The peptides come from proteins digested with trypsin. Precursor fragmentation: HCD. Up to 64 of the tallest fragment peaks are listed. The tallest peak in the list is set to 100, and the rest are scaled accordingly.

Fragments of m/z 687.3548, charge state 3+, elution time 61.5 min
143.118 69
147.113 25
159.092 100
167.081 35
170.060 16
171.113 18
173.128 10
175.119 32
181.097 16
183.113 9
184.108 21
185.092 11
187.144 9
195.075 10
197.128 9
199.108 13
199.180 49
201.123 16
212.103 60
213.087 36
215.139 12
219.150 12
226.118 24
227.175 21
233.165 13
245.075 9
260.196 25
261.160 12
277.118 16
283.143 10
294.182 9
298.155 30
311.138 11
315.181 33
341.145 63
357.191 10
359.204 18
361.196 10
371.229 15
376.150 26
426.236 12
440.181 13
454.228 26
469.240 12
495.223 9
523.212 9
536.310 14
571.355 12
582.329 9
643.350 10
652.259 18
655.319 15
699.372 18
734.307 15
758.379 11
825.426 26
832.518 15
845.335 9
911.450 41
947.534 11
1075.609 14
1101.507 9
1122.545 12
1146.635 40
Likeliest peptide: GIWKPQDIPNPDYFELK
Confidence: 0.50
Other candidates: GIWKPQDIPNPDYFEIK (0.50)
Ion assignments under the best match: 159.092 -> W immonium, 143.118 -> a2, 341.145 -> internal PQD, 911.450 -> y7, 376.150 -> internal PDY, 454.228 -> internal PQDI, 825.426 -> b7, 260.196 -> y2, 147.113 -> y1, 171.113 -> b2, 652.259 -> internal PDYFE, 699.372 -> y5, 371.229 -> y3-H2O, 536.310 -> y4, 440.181 -> internal YFE, 1122.545 -> y9, 469.240 -> internal KPQD, 357.191 -> b3